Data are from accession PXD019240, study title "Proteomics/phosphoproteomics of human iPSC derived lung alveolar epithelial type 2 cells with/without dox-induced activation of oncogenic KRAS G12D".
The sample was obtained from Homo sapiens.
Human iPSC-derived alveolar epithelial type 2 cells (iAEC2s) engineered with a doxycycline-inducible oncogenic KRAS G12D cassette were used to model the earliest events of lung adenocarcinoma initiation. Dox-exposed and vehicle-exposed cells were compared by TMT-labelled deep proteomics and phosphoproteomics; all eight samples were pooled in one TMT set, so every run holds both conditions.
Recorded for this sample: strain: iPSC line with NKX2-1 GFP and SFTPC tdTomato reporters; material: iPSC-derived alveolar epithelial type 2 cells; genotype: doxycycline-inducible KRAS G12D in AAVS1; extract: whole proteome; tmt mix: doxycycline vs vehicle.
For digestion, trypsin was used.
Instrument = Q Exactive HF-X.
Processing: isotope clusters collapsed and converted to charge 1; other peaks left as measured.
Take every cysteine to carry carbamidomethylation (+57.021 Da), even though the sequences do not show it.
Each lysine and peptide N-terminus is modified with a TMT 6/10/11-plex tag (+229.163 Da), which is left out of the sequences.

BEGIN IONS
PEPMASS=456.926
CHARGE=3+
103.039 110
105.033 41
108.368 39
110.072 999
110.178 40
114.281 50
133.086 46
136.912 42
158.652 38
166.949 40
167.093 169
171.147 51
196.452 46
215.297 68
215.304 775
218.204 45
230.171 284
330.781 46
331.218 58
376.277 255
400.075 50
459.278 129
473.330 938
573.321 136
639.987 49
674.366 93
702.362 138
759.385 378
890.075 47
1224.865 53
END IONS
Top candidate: TQNEGHPK (confident, 99%)
Elemental formula: C53[13C]8H99N15[15N]2O18 | Calculated mass: 1367.7563 Da | Explained intensity: 65% | Cleavages seen: 7 of 7 | Precursor neutral mass: 1367.756 Da
Annotated peaks:
H immonium: 110.072
intact tag: 230.171
b1: 331.218
y1: 376.277
b2: 459.278
y2: 473.330
b3: 573.321
a4: 674.366
b4: 702.362
b5: 759.385